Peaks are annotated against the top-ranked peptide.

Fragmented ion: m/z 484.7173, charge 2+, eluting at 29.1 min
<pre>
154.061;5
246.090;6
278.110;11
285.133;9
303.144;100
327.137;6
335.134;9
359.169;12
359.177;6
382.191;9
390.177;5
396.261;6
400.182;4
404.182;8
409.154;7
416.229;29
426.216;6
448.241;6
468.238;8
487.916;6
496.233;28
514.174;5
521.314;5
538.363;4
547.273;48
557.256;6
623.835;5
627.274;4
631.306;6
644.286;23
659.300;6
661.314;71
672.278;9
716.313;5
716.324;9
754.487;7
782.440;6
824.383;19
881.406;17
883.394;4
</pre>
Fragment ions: 303.144 is y2 +HF | 416.229 is y3 +I | 547.273 is y4 +M | 661.314 is y5 +N | 824.383 is y6 +Y | 881.406 is y7 +G | 285.133 is y2-H2O | 644.286 is y5-NH3 | 404.182 is y6-NH3^2 | 246.090 is NM internal | 335.134 is GYN internal | 359.177 is NMI internal | 382.191 is MIH internal | 409.154 is YNM internal | 496.233 is NMIH internal
Peptide call: SGYNMIHF (almost certain, 99%)
Modified residues: none
Molecular formula: C44H61N11O12S
Theoretical neutral mass: 967.4222 Da
Intensity explained: 71%
Cleavages seen: 6 of 7
From protein: Glycogen debranching enzyme (Agl, F8VPN4)
Position in protein: 153-160
Organism: Mus musculus

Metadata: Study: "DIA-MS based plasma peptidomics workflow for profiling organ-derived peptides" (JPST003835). organism=Mus musculus. The sample: material: plasma; extract: endogenous peptide extract. No digest: the peptides were measured without adding a protease. Mass spectrometer: timsTOF HT.